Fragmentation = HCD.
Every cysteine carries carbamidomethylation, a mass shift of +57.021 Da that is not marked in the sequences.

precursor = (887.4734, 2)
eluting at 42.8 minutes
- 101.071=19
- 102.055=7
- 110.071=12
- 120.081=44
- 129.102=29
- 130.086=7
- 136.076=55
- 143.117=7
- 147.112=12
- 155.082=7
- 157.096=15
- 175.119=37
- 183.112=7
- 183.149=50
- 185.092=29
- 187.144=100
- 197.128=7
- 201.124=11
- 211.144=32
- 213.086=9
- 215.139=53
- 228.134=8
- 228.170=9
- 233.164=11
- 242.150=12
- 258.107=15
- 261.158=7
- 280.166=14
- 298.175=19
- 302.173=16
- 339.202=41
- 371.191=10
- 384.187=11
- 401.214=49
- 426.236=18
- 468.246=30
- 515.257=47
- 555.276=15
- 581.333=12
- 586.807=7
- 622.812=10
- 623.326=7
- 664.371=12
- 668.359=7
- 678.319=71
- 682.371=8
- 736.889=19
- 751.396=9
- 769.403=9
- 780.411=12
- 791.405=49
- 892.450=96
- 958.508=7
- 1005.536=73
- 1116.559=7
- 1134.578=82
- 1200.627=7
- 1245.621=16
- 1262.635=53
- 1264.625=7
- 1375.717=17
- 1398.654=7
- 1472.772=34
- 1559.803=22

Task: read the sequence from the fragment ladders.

Precursor m/z 887.4734 at 2+ works out to 1772.932 Da neutral mass.

y ions in order from the C-terminus, measured from water plus a proton (19.018):
y1 175.119: +156.101 = R
y3 401.214: +226.095 = possibly E + P
y4 515.257: +114.043 = N
y5 678.319: +163.062 = Y
y6 791.405: +113.086 = L/I
y7 892.450: +101.045 = T
y8 1005.536: +113.086 = L/I
y9 1134.578: +129.042 = E
y10 1262.635: +128.057 = Q
y11 1375.717: +113.082 = L/I
y12 1472.772: +97.055 = P
y13 1559.803: +87.031 = S
Last y ion to whole peptide (MH+): 214.14 = possibly L/I + T

The b ions, taken from the N-terminus, build up from a proton (1.007):
b2 215.139: +214.132 = possibly L/I + T
b3 302.173: +87.034 = S
b 769.403: +467.230 = residues left unassigned

Partial sequence: <214.132>SPLQELTLYN<226.095>R. Mass does not tell L from I, so L stands for either.

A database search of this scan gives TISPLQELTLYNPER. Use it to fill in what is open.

TI accounts for the 214.132 gap (calc. 214.132).
PE accounts for the 226.095 gap (calc. 226.095).
Total: 1772.931 Da calculated, 1772.932 Da from the precursor.

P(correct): 0.99
Annotated peaks:
- immonium Q, 101.071
- immonium E, 102.055
- immonium Y, 136.076
- int. SP-CO, 157.096
- y1, 175.119
- int. IS-H2O, 183.112
- int. PL-CO, 183.149
- int. SP, 185.092
- a2, 187.144
- b2-H2O, 197.128
- int. IS, 201.124
- int. PL, 211.144
- b2, 215.139
- int. LQ, 242.150
- int. QE, 258.107
- int. ISP-H2O, 280.166
- int. ISP, 298.175
- b3, 302.173
- int. PLQ, 339.202
- int. LQE, 371.191
- y3-NH3, 384.187
- y3, 401.214
- int. SPLQ, 426.236
- int. PLQE, 468.246
- y4, 515.257
- y10-H2O(2+), 622.812
- y5, 678.319
- int. PLQELT, 682.371
- y12(2+), 736.889
- b7-H2O, 751.396
- b7, 769.403
- y13(2+), 780.411
- y6, 791.405
- y7, 892.450
- y8, 1005.536
- y9-H2O, 1116.559
- y9, 1134.578
- y10, 1262.635
- y11, 1375.717
- y12, 1472.772
- y13, 1559.803